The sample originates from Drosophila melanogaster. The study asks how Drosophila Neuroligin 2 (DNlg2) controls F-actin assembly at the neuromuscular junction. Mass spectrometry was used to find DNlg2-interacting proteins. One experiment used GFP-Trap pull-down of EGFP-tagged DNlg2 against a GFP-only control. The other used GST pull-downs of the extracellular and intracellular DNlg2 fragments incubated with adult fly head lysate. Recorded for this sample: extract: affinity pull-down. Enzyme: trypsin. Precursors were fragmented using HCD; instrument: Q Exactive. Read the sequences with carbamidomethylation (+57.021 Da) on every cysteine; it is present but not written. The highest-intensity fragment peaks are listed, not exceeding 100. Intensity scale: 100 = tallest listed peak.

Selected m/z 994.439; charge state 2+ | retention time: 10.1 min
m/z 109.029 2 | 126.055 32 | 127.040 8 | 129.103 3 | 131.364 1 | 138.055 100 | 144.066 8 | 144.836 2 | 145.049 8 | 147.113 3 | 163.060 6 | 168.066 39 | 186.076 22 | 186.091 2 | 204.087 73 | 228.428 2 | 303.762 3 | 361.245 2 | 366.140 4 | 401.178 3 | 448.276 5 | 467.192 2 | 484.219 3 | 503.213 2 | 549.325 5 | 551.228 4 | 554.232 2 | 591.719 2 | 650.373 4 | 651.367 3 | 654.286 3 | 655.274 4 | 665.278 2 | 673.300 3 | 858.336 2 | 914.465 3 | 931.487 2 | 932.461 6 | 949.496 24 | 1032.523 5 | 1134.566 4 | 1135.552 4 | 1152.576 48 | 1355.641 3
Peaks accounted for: y1 = 147.113; y3 = 361.245; y4 = 448.276; y5 = 549.325; y6 = 650.373; b4 = 401.178; y1-H2O = 129.103; b5-H2O = 484.219; HexNAc fragment oxonium = 138.055; HexNAc fragment oxonium = 144.066; HexNAc-2H2O oxonium = 168.066; HexNAc-H2O oxonium = 186.076; HexNAc oxonium = 204.087; HexHexNAc oxonium = 366.140; Y0 = 949.496; Y1 = 1152.576
Sequences that fit:
* NANTTSTIK plus an N-glycan near 1038 Da; its composition is open (fairly confident)
Observed mass: 1986.863 Da